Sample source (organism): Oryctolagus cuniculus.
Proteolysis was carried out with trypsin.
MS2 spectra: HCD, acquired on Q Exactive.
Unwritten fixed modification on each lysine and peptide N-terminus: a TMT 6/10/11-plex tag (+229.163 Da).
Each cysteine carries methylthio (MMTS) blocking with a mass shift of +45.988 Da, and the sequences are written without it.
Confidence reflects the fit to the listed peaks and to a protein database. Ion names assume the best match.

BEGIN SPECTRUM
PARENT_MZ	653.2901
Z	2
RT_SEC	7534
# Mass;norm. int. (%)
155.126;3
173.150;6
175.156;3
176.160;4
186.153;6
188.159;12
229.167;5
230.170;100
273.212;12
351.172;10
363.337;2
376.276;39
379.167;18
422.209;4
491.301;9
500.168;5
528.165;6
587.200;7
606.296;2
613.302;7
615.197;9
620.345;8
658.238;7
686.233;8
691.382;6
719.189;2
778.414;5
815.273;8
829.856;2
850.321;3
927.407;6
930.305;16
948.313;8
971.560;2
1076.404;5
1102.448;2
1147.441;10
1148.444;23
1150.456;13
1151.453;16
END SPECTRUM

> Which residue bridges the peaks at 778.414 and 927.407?
Taking the difference yields 148.993, in agreement with cysteine (C) with methylthio (MMTS) blocking, residue mass 148.997.

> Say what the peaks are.
tag ion 230.170
y1 376.276
b1 379.167
b6 930.305
a1 351.172
y2 491.301
b3 615.197
b5 815.273
y3 620.345
b4 686.233
a4 658.238
a3 587.200
b2 528.165
y6 927.407
y4 691.382
a2 500.168
y5 778.414

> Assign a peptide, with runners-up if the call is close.
CCSAEDK
Conf.: very high
Alternative assignments: n/a

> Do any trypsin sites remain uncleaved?
None.

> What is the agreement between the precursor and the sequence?
Using the theoretical m/z of 653.2892, one obtains an error of +1.4 ppm.

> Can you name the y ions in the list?
y1, y2, y3, y4, y5 and y6.